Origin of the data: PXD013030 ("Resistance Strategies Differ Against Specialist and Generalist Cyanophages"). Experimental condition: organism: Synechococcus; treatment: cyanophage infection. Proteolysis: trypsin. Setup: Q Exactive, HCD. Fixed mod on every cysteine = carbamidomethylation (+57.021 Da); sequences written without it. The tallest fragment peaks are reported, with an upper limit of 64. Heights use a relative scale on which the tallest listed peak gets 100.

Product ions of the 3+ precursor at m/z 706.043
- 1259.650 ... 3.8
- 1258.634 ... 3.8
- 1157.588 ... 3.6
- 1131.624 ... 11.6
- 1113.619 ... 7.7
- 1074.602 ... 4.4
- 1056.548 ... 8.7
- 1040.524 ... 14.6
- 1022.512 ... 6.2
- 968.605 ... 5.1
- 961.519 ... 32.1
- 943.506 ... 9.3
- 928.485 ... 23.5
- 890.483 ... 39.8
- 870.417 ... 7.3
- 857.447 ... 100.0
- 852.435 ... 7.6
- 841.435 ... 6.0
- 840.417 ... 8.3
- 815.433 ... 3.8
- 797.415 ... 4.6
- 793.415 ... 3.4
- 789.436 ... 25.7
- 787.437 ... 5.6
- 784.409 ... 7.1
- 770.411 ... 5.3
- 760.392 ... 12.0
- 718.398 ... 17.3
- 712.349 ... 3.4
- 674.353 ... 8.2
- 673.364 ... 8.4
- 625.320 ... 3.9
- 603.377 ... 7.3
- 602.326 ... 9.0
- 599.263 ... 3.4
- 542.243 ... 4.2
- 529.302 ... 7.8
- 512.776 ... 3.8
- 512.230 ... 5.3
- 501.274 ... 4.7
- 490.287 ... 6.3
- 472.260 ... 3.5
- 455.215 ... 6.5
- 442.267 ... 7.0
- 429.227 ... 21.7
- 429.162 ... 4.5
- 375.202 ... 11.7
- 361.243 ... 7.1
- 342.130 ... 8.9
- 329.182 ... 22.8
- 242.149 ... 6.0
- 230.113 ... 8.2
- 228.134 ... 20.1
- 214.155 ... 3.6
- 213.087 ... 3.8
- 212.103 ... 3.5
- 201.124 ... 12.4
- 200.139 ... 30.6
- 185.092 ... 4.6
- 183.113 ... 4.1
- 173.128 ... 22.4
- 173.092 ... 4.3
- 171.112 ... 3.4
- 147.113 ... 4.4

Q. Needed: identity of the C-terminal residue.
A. Arginine, i.e. R.

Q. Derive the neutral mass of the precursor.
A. 2115.107 Da [(m/z − 1.00728) × 3].

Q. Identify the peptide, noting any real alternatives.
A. NLFADLLATTQAPSATATGPR, probability 0.99

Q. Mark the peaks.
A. 173.092: internal AT, 185.092: internal PS, 200.139: a2, 212.103: internal TQ-H2O, 228.134: b2, 230.113: internal TQ, 375.202: b3, 429.227: y9^2, 501.274: y5, 602.326: y6, 673.364: y7, 674.353: b6, 760.392: y8, 770.411: b7-NH3, 787.437: b7, 840.417: y9-NH3, 841.435: b8-NH3, 857.447: y9, 928.485: y10, 1056.548: y11, 1157.588: y12, 1258.634: y13, 1259.650: b12
Likely also present: SLQLSPDELGLATADLETLK (3+), giving 147.113: y1, 201.124: b2, 329.182: b3, 361.243: y3, 442.267: b4, 490.287: y4, 718.398: y6, 789.436: y7, 870.417: b8, 890.483: y8, 961.519: y9, 1040.524: b10, 1074.602: y10, 1131.624: y11